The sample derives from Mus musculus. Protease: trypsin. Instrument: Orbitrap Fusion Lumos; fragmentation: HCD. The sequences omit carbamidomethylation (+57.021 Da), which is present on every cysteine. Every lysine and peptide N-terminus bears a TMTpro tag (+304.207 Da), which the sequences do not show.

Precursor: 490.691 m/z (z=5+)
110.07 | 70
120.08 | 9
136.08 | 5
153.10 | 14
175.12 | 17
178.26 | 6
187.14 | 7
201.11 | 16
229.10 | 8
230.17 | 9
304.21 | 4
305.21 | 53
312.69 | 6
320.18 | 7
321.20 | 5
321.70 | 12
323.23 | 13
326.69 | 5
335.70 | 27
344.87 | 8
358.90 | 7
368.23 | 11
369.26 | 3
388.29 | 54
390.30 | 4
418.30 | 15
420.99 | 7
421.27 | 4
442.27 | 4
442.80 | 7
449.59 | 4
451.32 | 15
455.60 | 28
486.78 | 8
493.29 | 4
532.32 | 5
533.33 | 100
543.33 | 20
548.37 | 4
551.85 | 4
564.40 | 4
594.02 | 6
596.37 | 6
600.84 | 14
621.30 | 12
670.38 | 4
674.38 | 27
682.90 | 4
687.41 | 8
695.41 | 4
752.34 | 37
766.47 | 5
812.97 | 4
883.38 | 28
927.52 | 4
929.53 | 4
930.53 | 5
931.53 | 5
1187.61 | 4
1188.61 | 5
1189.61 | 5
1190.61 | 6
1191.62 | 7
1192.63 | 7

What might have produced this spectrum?
LDHKFDLMYAKR
Match probability: 0.99

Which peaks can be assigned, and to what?
| m/z | ion |
|---|---|
| 110.07 | imm(H) |
| 120.08 | imm(F) |
| 136.08 | imm(Y) |
| 175.12 | y1 |
| 304.21 | y2^2+ |
| 305.21 | cleaved tag |
| 326.69 | b3-18^2+ |
| 335.70 | b3^2+ |
| 368.23 | b4^3+ |
| 390.30 | a1 |
| 418.30 | b1 |
| 421.27 | y4^2+ |
| 455.60 | b6^3+ |
| 486.78 | y5^2+ |
| 493.29 | b7^3+ |
| 533.33 | b2 |
| 543.33 | y6^2+ |
| 551.85 | b4^2+ |
| 594.02 | y9^3+ |
| 600.84 | y7^2+ |
| 670.38 | b3 |
| 674.38 | y8^2+ |
| 682.90 | b6^2+ |
| 695.41 | KFD internal |

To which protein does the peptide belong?
Tubulin alpha-1A chain (Tuba1a, P68369), residues 391 to 402; it is shared, with other genes numbering 6.